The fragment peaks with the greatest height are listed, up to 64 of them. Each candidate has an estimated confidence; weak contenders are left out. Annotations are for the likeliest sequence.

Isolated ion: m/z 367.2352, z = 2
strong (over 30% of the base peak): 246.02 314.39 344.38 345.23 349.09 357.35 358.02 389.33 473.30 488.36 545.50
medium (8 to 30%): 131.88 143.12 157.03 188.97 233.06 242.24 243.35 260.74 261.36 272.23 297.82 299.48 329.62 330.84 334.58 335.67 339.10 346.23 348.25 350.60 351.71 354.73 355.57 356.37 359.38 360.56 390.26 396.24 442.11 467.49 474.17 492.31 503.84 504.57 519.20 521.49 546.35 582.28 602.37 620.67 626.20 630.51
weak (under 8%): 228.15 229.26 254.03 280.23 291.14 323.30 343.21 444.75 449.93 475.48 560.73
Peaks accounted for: y3+ (246.02); y4+ (345.23); y5+ (492.31); b2+ (242.24); b3+ (389.33); b4+ (488.36); b5+ (545.50); b6+ (602.37); y3-H2O+ (228.15); p-H2O++ (358.02); b3+ isotope (390.26)
Putative IDs: {"KIFVGGI": "tentative", "KLFVGGI": "tentative", "KLFVGGL": "doubtful"}
Observed mass: 732.456 Da

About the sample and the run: In terms of species, the sample is from Homo sapiens. Experimental condition: strain: RERF-LC-KJ; material: cells; health: lung adenocarcinoma. Proteins were digested with trypsin. Instrument: LTQ Orbitrap; fragmentation: CID. Fragment tolerance: 0.5 m/z.